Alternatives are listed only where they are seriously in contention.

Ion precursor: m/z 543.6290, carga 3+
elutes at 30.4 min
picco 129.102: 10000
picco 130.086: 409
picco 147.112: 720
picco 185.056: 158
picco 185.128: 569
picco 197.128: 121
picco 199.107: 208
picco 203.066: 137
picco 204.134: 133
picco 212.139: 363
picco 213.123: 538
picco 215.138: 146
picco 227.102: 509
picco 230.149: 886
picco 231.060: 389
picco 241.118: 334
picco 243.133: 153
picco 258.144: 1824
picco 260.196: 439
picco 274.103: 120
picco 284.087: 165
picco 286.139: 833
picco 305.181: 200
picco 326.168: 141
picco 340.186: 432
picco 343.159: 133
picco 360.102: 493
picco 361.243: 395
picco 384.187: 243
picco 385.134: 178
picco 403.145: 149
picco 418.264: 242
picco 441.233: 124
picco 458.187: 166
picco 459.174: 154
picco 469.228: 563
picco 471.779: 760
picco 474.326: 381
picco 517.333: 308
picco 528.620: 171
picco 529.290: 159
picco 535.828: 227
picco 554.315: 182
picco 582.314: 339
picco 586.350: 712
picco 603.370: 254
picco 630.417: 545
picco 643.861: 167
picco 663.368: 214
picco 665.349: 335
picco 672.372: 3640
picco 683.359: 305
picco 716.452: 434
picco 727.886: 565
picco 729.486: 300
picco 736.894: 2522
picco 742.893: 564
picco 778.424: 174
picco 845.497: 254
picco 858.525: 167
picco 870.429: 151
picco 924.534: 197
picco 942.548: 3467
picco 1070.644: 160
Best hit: [Carbamidomethyl]-VEGDTKPELELTLK, favoured, 80%
Peak annotations:
y1: 147.112
y2: 260.196
y3: 361.243
y4: 474.326
y5: 603.370
y6: 716.452
y7: 845.497
y8: 942.548
y8++: 471.779
y9: 1070.644
y9++: 535.828
y10++: 586.350
y11++: 643.861
y12++: 672.372
y13++: 736.894
b2: 286.139
b3: 343.159
b4: 458.187
y1-NH3: 130.086
y8-H2O: 924.534
y12-H2O++: 663.368
y13-H2O++: 727.886
a1: 129.102
a2: 258.144
internal LT-H2O: 197.128
internal PE-CO: 199.107
internal TK-H2O: 212.139
internal LT: 215.138
internal PE: 227.102
internal TK: 230.149
internal EL: 243.133
internal GDT: 274.103
internal PEL: 340.186
internal EGDT: 403.145
internal PELE: 469.228
internal PELEL: 582.314
internal PELELT: 683.359

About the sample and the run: Experimental condition: method: data-dependent acquisition. Digestion of the proteins employed trypsin. Method used for fragmentation: HCD.